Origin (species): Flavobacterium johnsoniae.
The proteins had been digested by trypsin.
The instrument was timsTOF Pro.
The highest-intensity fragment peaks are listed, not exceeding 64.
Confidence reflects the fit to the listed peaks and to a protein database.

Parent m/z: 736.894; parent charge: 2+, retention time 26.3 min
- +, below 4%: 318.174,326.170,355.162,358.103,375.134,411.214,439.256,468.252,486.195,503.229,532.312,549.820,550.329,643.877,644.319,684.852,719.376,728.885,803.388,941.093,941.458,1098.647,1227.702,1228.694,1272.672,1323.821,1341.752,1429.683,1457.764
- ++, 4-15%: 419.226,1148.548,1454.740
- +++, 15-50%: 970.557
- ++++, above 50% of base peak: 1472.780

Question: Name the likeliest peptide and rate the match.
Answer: MNEKPDLIITNGK
Probability: 0.99

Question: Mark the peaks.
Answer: p (1472.780), y9 (970.557), y4 (419.226), b4 (503.229), b8 (941.458), b3 (375.134), y5 (532.312), b4-NH3 (486.195), y10 (1098.647), y10 2+ (549.820), y12 (1341.752), internal-PDLI (439.256), b3-NH3 (358.103), internal-PDL (326.170), y11 (1227.702), y3 (318.174)

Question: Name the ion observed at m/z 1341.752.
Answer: The peak at m/z 1341.752 comes from y12, that is, the last 12 residues (NEKPDLIITNGK), charge 1+.

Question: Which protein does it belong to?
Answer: Uncharacterized protein (Fjoh_0998, A5FL81), residues 183 to 195.